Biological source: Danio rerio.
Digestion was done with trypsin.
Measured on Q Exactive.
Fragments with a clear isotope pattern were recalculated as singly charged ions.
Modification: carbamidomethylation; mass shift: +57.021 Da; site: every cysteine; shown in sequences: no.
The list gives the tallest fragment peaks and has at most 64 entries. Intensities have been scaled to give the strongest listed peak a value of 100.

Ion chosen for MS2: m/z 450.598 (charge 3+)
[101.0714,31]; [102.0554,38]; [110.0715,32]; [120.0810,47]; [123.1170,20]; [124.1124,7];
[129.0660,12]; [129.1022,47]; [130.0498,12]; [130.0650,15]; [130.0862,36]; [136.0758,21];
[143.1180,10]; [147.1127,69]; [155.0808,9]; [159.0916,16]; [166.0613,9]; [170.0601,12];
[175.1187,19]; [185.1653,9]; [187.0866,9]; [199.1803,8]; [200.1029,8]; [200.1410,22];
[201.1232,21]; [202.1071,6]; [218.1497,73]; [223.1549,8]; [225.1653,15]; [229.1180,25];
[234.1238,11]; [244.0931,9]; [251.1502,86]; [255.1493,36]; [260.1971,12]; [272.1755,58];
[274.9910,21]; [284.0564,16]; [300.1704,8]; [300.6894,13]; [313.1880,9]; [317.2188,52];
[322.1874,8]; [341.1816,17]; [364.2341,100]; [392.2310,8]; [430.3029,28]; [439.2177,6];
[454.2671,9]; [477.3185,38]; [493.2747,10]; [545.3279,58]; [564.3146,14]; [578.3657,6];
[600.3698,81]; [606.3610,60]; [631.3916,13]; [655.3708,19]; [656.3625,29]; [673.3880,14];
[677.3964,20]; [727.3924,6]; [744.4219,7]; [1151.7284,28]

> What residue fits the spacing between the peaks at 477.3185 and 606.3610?
Gap 129.0425: glutamate (E), residue mass 129.0426.

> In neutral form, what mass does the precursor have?
With 1.00728 as the proton mass, (m/z − 1.00728) × 3 = 1348.772 Da.

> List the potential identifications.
{"LHLLEAQDLVAK": "99%"}

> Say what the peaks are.
immonium Q = 101.0714 | immonium E = 102.0554 | immonium H = 110.0715 | y1-H2O = 129.1022 | y1-NH3 = 130.0862 | y1 = 147.1127 | int(AQ) = 200.1029 | y2-H2O = 200.1410 | y2-NH3 = 201.1232 | y2 = 218.1497 | a2 = 223.1549 | int(DL) = 229.1180 | int(QD) = 244.0931 | b2 = 251.1502 | y3 = 317.2188 | b3 = 364.2341 | y4 = 430.3029 | b4 = 477.3185 | int(HLLE) = 493.2747 | y5 = 545.3279 | a5 = 578.3657 | b5 = 606.3610 | y6-H2O = 655.3708 | y6-NH3 = 656.3625 | y6 = 673.3880 | b6 = 677.3964 | y7-NH3 = 727.3924 | y7 = 744.4219

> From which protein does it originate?
Extended synaptotagmin-1 isoform X1 (esyt1b, A0A8N7T8M6), residues 1413 to 1424.